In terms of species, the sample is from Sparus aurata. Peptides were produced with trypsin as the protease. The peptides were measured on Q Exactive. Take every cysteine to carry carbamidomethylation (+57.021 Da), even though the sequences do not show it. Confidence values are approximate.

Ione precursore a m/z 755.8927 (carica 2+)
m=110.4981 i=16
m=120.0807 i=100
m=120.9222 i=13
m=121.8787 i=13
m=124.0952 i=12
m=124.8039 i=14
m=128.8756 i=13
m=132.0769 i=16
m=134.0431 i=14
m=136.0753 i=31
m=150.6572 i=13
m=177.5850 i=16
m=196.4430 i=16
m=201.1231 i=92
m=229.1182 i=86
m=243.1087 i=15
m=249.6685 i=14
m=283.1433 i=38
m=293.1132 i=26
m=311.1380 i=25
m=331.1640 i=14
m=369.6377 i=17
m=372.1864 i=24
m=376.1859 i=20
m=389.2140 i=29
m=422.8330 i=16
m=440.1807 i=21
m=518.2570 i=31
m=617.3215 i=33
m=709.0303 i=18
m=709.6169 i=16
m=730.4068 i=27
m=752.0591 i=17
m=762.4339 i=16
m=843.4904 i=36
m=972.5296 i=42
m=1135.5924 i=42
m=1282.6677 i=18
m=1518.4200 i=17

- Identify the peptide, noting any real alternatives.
  DIFYEILVENQK
Reliability: almost certain

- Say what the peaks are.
  * 120.0807 = Imm-F
* 136.0753 = Imm-Y
* 201.1231 = a2
* 229.1182 = b2
* 243.1087 = internal-NQ
* 283.1433 = internal-FY-CO
* 293.1132 = internal-YE
* 311.1380 = internal-FY
* 372.1864 = y3-NH3
* 376.1859 = b3
* 389.2140 = y3
* 440.1807 = internal-FYE
* 518.2570 = y4
* 617.3215 = y5
* 730.4068 = y6
* 843.4904 = y7
* 972.5296 = y8
* 1135.5924 = y9
* 1282.6677 = y10